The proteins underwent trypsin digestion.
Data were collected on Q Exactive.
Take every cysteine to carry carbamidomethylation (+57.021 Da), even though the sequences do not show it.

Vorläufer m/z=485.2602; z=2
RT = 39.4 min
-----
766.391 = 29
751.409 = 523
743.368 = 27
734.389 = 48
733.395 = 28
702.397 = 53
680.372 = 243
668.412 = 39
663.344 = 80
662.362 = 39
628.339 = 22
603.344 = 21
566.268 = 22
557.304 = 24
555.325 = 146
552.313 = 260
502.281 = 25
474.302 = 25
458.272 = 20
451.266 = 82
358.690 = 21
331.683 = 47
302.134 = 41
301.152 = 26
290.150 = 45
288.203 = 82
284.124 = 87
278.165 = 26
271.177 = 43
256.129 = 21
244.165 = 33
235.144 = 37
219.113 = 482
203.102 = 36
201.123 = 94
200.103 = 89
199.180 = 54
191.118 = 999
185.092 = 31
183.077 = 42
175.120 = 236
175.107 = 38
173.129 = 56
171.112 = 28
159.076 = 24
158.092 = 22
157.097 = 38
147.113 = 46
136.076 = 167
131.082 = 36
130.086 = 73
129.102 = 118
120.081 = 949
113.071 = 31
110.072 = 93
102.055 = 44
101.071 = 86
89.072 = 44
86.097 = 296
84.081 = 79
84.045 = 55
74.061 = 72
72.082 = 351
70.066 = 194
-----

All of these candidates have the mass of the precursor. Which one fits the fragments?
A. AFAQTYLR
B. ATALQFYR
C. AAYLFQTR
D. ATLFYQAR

A fits best. The b and y ion matches total 8 for A, 1 for B, 1 for C and 1 for D.

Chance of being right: 99%
Peak identities: 74.06 imm T, 84.05 imm Q-NH3, 86.10 imm L/I, 101.07 imm Q, 120.08 imm F, 136.08 imm Y, 158.09 y1-NH3, 175.12 y1, 191.12 a2, 200.10 internal-AQ, 219.11 b2, 271.18 y2-NH3, 288.20 y2, 290.15 b3, 301.15 internal-AQT, 331.68 y5-H2O²⁺, 451.27 y3, 552.31 y4, 662.36 y5-H2O, 663.34 y5-NH3, 680.37 y5, 733.40 y6-H2O, 734.39 y6-NH3, 751.41 y6